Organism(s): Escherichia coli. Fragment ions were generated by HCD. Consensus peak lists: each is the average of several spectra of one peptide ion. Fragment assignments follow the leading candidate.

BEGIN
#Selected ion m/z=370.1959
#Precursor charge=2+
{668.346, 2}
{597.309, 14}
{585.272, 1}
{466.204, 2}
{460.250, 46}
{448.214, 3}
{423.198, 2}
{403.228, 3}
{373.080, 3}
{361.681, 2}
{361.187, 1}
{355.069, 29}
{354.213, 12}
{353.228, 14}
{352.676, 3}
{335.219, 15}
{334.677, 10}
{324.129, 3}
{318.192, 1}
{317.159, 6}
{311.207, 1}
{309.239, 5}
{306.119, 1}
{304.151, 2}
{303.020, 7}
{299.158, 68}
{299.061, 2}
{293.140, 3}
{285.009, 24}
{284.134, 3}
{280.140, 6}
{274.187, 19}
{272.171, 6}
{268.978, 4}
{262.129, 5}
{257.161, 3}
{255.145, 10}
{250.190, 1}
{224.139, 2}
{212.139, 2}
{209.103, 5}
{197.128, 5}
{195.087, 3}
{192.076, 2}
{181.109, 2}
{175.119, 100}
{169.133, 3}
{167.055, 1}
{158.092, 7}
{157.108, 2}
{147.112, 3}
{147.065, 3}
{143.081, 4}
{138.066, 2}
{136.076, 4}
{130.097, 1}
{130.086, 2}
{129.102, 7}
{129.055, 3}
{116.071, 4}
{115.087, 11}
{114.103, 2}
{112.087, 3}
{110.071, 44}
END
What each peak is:
mz,ion
175.119,y1 +R
274.187,y2 +V
403.228,y3 +E
460.250,y4 +G
597.309,y5 +H
299.158,y5^2+
668.346,y6 +A
334.677,y6^2+
143.081,b2 +AA
280.140,b3 +H
466.204,b5 +GE
157.108,y1-H2O
158.092,y1-NH3
257.161,y2-NH3
262.129,b3-H2O
115.087,a2
361.187,parent-H2O^2+
361.681,parent-NH3^2+
181.109,int(AH-CO)
195.087,int(HG)
209.103,int(AH)
306.119,int(HGE-H2O)
324.129,int(HGE)
423.198,int(HGEV)
110.071,imm H
112.087,imm R-NH3
ID: AAHGEVR (almost certain, 99%)
Modified residues: none
Monoisotopic mass: 738.3773 Da
Explained intensity: 64%
From protein: Formate dehydrogenase H (fdhF, P07658)
Location: 390-396
Residues whose order the peaks leave open: none